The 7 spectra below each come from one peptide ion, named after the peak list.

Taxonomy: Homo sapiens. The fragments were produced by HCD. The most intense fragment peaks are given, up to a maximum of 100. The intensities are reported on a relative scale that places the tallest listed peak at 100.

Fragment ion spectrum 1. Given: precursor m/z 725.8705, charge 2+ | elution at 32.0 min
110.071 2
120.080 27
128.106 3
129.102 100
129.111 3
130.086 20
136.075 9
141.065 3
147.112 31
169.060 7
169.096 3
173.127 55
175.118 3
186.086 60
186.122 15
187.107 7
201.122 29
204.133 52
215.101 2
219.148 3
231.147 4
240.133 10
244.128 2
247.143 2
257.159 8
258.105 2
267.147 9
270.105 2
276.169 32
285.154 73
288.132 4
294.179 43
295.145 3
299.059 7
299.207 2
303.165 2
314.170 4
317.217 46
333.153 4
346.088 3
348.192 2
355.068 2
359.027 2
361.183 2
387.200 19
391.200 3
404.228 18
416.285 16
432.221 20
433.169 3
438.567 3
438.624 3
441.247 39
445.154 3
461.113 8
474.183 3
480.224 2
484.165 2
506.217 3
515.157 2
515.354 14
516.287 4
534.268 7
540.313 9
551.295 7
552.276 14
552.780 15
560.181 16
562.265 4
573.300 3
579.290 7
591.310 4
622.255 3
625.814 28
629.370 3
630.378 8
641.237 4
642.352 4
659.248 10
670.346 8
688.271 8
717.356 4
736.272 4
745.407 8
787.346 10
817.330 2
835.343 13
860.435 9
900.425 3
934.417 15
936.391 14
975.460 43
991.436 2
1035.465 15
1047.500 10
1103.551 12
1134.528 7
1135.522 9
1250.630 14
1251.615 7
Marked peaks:
- 147.112: y1 +K
- 204.133: y2 +G
- 317.217: y3 +I
- 416.285: y4 +V
- 515.354: y5 +V
- 630.378: y6 +D
- 745.407: y7 +D
- 860.435: y8 +D
- 975.460: y9 +D
- 1103.551: y10 +K
- 552.276: y10(2+)
- 1250.630: y11 +F
- 625.814: y11(2+)
- 201.122: b2 +TV
- 348.192: b3 +F
- 591.310: b5 +KD
- 936.391: b8 +DDD
- 1035.465: b9 +V
- 1134.528: b10 +V
- 129.102: y1-H2O
- 130.086: y1-NH3
- 186.122: y2-H2O
- 187.107: y2-NH3
- 299.207: y3-H2O
- 573.300: b5-H2O
- 173.127: a2
- 717.356: prec-NH3(2+)
- 314.170: internal DVV
- 346.088: internal DDD
- 445.154: internal DDDV
- 461.113: internal DDDD
- 474.183: internal KDDD
- 120.080: imm. F
- 552.780: y10(2+) M+1
- 1135.522: b10 M+1
Candidate: TVFKDDDDVVIGK
Chance of being right: 99%
Calculated monoisotopic mass: 1449.7351 Da | Share of listed intensity explained: 52% | Cleavages seen: 11 of 12

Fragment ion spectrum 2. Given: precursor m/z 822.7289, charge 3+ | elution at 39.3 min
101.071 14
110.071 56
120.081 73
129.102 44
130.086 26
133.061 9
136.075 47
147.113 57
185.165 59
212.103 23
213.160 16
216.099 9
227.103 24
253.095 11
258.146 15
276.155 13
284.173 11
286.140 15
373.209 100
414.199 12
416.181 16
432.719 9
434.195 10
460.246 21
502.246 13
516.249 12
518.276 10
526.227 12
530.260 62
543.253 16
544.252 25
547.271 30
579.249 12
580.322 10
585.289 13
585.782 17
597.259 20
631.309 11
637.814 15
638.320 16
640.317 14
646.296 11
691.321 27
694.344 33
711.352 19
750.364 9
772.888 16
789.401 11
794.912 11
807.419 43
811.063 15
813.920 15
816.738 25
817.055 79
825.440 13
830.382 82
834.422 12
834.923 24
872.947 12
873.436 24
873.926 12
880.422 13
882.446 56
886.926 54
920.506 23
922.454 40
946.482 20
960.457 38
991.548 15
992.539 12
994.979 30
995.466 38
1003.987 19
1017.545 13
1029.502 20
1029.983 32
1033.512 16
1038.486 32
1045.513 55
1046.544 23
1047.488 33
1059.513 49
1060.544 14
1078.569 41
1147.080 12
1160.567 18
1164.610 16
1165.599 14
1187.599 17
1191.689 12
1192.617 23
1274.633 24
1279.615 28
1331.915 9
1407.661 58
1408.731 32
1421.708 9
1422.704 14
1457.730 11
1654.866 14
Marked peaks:
- 147.113: y1 +K
- 276.155: y2 +E
- 373.209: y3 +P
- 460.246: y4 +S
- 547.271: y5 +S
- 694.344: y6 +F
- 807.419: y7 +L
- 922.454: y8 +D
- 1059.513: y9 +H
- 530.260: y9(2+)
- 637.814: y11(2+) +SQ
- 711.352: y12(2+) +F
- 580.322: b4
- 825.440: b7 +GTS
- 882.446: b8 +G
- 1045.513: b9 +Y
- 1279.615: b11 +FS
- 640.317: b11(2+)
- 1407.661: b12 +Q
- 830.382: b14(2+) +HD
- 886.926: b15(2+) +L
- 960.457: b16(2+) +F
- 1003.987: b17(2+) +S
- 1047.488: b18(2+) +S
- 129.102: y1-H2O
- 130.086: y1-NH3
- 258.146: y2-H2O
- 789.401: y7-H2O
- 585.289: y10-H2O(2+)
- 585.782: y10-NH3(2+)
- 432.719: b8-H2O(2+)
- 631.309: b11-H2O(2+)
- 994.979: b17-H2O(2+)
- 995.466: b17-NH3(2+)
- 1038.486: b18-H2O(2+)
- 816.738: prec-H2O(3+)
- 817.055: prec-NH3(3+)
- 216.099: internal SQ
- 227.103: internal PE
- 253.095: internal HD
- 526.227: internal YFSQ
- 101.071: imm. Q
- 110.071: imm. H
- 120.081: imm. F
- 136.075: imm. Y
- 638.320: y11(2+) M+1
Candidate: RLYFGTSGYFSQHDLFSSPEK
Chance of being right: 99%
Calculated monoisotopic mass: 2465.1652 Da | Share of listed intensity explained: 62% | Cleavages seen: 15 of 20

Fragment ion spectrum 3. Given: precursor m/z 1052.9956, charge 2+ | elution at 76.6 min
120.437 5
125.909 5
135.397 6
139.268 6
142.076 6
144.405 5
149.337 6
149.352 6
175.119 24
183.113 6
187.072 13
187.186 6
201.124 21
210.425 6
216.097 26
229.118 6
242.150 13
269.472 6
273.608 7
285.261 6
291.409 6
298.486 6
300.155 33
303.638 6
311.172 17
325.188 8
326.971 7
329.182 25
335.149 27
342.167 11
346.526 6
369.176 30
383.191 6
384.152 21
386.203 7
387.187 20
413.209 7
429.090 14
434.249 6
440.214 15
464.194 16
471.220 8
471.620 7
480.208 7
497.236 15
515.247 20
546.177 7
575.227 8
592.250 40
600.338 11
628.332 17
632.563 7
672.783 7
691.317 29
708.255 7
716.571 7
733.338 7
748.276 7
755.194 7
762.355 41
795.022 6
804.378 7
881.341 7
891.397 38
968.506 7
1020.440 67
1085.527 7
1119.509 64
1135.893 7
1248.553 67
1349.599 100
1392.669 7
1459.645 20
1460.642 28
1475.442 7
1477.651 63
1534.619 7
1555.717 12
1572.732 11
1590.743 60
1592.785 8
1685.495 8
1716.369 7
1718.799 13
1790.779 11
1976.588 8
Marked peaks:
- 175.119: y1 +R
- 335.149: y2 +C(+57.02)
- 464.194: y3 +E
- 592.250: y4 +Q
- 691.317: y5 +V
- 762.355: y6 +A
- 891.397: y7 +E
- 1020.440: y8 +E
- 1119.509: y9 +V
- 1248.553: y10 +E
- 1349.599: y11 +T
- 1477.651: y12 +Q
- 1590.743: y13 +L
- 1718.799: y14 +Q
- 187.072: b2 +AD
- 300.155: b3 +L
- 387.187: b4 +S
- 515.247: b5 +Q
- 628.332: b6 +L
- 575.227: y4-NH3
- 1459.645: y12-H2O
- 1460.642: y12-NH3
- 1572.732: y13-H2O
- 369.176: b4-H2O
- 497.236: b5-H2O
- 600.338: a6
- 183.113: internal LS-H2O
- 201.124: internal LS
- 216.097: internal SQ
- 229.118: internal DL
- 242.150: internal QL
- 311.172: internal LSQ-H2O
- 329.182: internal LSQ
Candidate: ADLSQLQTEVEEAVQEC(+57.02)R
Chance of being right: 99%
Calculated monoisotopic mass: 2103.9743 Da | Share of listed intensity explained: 71% | Cleavages seen: 16 of 17

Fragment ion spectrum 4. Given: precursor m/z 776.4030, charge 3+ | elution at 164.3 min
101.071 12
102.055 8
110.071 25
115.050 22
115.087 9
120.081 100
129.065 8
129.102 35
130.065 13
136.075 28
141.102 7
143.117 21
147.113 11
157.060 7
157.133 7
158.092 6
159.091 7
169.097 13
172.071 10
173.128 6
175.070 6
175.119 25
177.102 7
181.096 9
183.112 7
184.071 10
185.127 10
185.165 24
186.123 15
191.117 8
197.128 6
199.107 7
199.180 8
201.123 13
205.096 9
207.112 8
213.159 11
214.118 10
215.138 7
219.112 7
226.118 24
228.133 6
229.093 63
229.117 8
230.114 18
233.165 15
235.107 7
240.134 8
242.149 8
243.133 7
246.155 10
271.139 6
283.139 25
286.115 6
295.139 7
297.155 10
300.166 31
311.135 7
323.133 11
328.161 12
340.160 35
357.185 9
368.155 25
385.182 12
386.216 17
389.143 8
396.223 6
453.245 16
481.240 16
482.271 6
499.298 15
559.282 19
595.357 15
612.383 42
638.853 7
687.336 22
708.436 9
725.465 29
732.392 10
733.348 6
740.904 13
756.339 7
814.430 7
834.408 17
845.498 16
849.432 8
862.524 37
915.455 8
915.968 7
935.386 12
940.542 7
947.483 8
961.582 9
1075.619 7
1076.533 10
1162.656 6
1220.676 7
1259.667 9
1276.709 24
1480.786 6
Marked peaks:
- 230.114: y2 +PN
- 386.216: y3 +R
- 499.298: y4 +L
- 612.383: y5 +I
- 725.465: y6 +I
- 862.524: y7 +H
- 961.582: y8 +V
- 1075.619: y9 +N
- 1162.656: y10 +S
- 1276.709: y12 +GG
- 638.853: y12(2+)
- 1480.786: y14 +GF
- 740.904: y14(2+)
- 814.430: y15(2+) +F
- 915.455: y17(2+) +N(+0.98)S
- 115.050: b2 +GG
- 229.093: b3 +N
- 328.161: b4 +V
- 385.182: b5 +G
- 482.271: y4-NH3
- 595.357: y5-NH3
- 708.436: y6-NH3
- 845.498: y7-NH3
- 1259.667: y12-NH3
- 732.392: y14-NH3(2+)
- 849.432: y16-NH3(2+)
- 311.135: b4-NH3
- 368.155: b5-NH3
- 481.240: b6-NH3
- 300.166: a4
- 357.185: a5
- 172.071: internal GN
- 177.102: internal FG-CO
- 186.123: internal NV-CO
- 201.123: internal IN(+0.98)-CO
- 205.096: internal FG
- 207.112: internal SF-CO
- 214.118: internal NV
- 229.117: internal IN(+0.98)
- 235.107: internal SF
- 271.139: internal GNV
- 110.071: imm. H
- 120.081: imm. F
Candidate: GGNVGIN(+0.98)SFGFGGSNVHIILRPN
Chance of being right: 95%
Calculated monoisotopic mass: 2326.1818 Da | Share of listed intensity explained: 52% | Cleavages seen: 17 of 22

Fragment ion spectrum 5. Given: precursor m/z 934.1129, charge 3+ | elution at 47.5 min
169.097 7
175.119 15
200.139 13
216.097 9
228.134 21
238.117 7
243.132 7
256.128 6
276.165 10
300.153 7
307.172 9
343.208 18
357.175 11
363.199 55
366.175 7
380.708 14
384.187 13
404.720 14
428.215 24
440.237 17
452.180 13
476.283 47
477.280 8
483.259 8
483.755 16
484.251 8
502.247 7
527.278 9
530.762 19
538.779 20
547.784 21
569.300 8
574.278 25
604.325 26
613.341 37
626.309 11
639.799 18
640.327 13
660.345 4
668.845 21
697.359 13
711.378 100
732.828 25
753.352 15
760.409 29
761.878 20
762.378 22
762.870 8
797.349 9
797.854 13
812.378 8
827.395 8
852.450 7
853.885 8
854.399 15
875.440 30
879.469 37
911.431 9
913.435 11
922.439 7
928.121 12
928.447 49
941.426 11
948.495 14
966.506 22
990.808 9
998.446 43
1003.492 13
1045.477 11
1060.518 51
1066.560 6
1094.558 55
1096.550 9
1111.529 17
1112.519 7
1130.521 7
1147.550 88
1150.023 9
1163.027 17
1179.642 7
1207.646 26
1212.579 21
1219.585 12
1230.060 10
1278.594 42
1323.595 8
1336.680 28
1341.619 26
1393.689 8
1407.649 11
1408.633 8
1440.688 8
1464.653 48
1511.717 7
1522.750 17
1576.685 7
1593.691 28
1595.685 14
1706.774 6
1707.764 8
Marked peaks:
- 175.119: y1 +R
- 276.165: y2 +T
- 363.199: y3 +S
- 476.283: y4 +L
- 613.341: y5 +H
- 307.172: y5(2+)
- 760.409: y6 +F
- 380.708: y6(2+)
- 875.440: y7 +D
- 1003.492: y8 +Q
- 502.247: y8(2+)
- 1060.518: y9 +G
- 530.762: y9(2+)
- 1147.550: y10 +S
- 574.278: y10(2+)
- 1278.594: y11 +M
- 639.799: y11(2+)
- 1407.649: y12 +E
- 1464.653: y13 +G
- 732.828: y13(2+)
- 1593.691: y14 +E
- 797.349: y14(2+)
- 1706.774: y15 +L
- 853.885: y15(2+)
- 1045.477: y19(2+)
- 343.208: b3 +SVR
- 569.300: b5 +PE
- 711.378: b7 +AA
- 404.720: b8(2+) +P
- 879.469: b9 +A
- 440.237: b9(2+)
- 966.506: b10 +S
- 483.755: b10(2+)
- 1094.558: b11 +Q
- 547.784: b11(2+)
- 1207.646: b12 +L
- 604.325: b12(2+)
- 1336.680: b13 +E
- 668.845: b13(2+)
- 1393.689: b14 +G
- 697.359: b14(2+)
- 1522.750: b15 +E
- 761.878: b15(2+)
- 827.395: b16(2+) +M
- 1163.027: b22(2+)
- 1219.585: b23(2+) +L
- 1130.521: y10-NH3
- 1576.685: y14-NH3
- 169.097: b2-H2O
- 948.495: b10-H2O
- 538.779: b11-H2O(2+)
- 1066.560: a11
- 1179.642: a12
- 928.121: prec-H2O(3+)
- 928.447: prec-NH3(3+)
- 216.097: internal SQ
- 238.117: internal PAS-H2O
- 243.132: internal LE
- 256.128: internal PAS
- 300.153: internal LEG
- 384.187: internal PASQ
- 428.215: internal QLEG
- 762.378: b15(2+) M+1
- 797.854: y14(2+) M+1
- 1707.764: y15 M+1
Candidate: SVRPEAAPASQLEGEMSGQDFHLSTR
Chance of being right: 99%
Calculated monoisotopic mass: 2799.3246 Da | Share of listed intensity explained: 77% | Cleavages seen: 21 of 25

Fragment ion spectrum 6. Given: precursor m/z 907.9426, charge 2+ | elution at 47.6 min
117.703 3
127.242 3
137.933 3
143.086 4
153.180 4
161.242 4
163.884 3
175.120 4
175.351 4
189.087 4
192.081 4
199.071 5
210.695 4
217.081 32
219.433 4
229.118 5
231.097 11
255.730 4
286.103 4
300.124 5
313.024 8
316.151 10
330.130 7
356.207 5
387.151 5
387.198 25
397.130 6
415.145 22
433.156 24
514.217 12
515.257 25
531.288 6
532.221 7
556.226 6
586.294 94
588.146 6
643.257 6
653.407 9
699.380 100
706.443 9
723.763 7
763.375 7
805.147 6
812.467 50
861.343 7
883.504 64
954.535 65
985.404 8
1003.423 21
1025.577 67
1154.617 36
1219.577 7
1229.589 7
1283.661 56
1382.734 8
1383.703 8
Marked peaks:
- 231.097: y2 +PD
- 387.198: y3 +R
- 515.257: y4 +Q
- 586.294: y5 +A
- 699.380: y6 +I
- 812.467: y7 +I
- 883.504: y8 +A
- 954.535: y9 +A
- 1025.577: y10 +A
- 1154.617: y11 +E
- 1283.661: y12 +E
- 1382.734: y13 +V
- 217.081: b2 +SE
- 433.156: b4 +SE
- 532.221: b5 +V
- 861.343: b8 +EEA
- 1003.423: b10 +AA
- 1229.589: b12 +II
- 199.071: b2-H2O
- 286.103: b3-H2O
- 415.145: b4-H2O
- 514.217: b5-H2O
- 643.257: b6-H2O
- 985.404: b10-H2O
- 189.087: a2
- 229.118: internal EV
- 316.151: internal SEV
- 330.130: internal EEA
- 356.207: internal AQR
Candidate: SESEVEEAAAIIAQRPD
Chance of being right: 99%
Calculated monoisotopic mass: 1813.8694 Da | Share of listed intensity explained: 85% | Cleavages seen: 13 of 16

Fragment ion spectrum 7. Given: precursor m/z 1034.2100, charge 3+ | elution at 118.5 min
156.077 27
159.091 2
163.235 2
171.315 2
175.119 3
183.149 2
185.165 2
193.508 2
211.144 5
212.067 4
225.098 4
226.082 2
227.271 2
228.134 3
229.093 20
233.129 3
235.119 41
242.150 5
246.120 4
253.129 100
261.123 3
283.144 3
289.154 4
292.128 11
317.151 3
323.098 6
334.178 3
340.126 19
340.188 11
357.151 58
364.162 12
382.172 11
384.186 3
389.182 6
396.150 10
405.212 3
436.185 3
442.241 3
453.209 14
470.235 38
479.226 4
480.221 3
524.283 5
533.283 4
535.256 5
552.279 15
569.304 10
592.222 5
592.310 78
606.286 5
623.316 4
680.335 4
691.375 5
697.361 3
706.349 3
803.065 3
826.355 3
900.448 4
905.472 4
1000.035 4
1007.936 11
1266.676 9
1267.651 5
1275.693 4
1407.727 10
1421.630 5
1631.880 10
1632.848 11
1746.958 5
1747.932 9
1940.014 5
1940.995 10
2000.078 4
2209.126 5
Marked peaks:
- 156.077: y1 +H
- 253.129: y2 +P
- 382.172: y3 +E
- 592.310: y5 +PI
- 691.375: y6 +V
- 905.472: y8 +DV
- 1275.693: y11 +EKI
- 1000.035: y18(2+)
- 229.093: b2 +NN
- 357.151: b3 +Q
- 470.235: b4 +L
- 569.304: b5 +V
- 697.361: b7 +AG
- 235.119: y2-H2O
- 364.162: y3-H2O
- 212.067: b2-NH3
- 340.126: b3-NH3
- 453.209: b4-NH3
- 552.279: b5-NH3
- 623.316: b6-NH3
- 680.335: b7-NH3
- 442.241: a4
- 183.149: internal PI-CO
- 211.144: internal PI
- 228.134: internal NL
- 242.150: internal QL
- 292.128: internal AGY
- 334.178: internal GYL
- 340.188: internal PIE
- 405.212: internal YLQ
Candidate: NNQLVAGYLQGPNVNLEEKIDVVPIEPH with an M+1 precursor
Chance of being right: 90%
Calculated monoisotopic mass: 3098.6037 Da | Share of listed intensity explained: 71% | Cleavages seen: 13 of 27